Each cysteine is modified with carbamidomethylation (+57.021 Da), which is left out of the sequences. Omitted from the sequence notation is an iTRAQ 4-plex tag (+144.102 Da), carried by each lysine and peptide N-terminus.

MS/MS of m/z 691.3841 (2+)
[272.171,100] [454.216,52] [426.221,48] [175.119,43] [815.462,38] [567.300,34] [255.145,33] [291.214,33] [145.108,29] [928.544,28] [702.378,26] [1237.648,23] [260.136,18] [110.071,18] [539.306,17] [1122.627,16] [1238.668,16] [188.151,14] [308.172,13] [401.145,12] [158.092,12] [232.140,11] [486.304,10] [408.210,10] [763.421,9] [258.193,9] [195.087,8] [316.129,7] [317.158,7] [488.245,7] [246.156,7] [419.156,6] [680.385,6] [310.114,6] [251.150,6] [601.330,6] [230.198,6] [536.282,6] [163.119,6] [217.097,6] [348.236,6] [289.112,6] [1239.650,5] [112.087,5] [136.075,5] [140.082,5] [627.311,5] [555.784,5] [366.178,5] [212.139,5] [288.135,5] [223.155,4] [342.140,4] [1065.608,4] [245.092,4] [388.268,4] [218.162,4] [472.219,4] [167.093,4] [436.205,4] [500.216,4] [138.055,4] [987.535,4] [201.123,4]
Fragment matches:
175.119 y1
272.171 y2
488.245 y4
601.330 y5
702.378 y6
815.462 y7
928.544 y8
1065.608 y9
1122.627 y10
260.136 b1
317.158 b2
454.216 b3
567.300 b4
680.385 b5
158.092 y1-17
255.145 y2-17
436.205 b3-18
763.421 b6-18
232.140 a1
426.221 a3
539.306 a4
167.093 int(GH-28)
195.087 int(GH)
201.123 int(LS)
223.155 int(HL-28)
251.150 int(HL)
308.172 int(GHL)
110.071 imm. H
112.087 imm. R-17
145.108 tag ion
Putative IDs:
1. DGHLITLSEPR [0.99]
Molecular formula: C57[13C]3H100N17[15N]O19
Theoretical neutral mass: 1380.7483 Da
Bonds covered: 9 of 10
Neutral mass: 1380.754 Da
Peptide ends: one end was not made by the enzyme
Order not shown by the fragments: S8-E9

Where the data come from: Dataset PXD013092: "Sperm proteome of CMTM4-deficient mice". Material from Mus musculus was analysed. Sample details: material: sperm; itraq mix: Cmtm4 knockout and wild type. Digested with trypsin. Instrument: Q Exactive.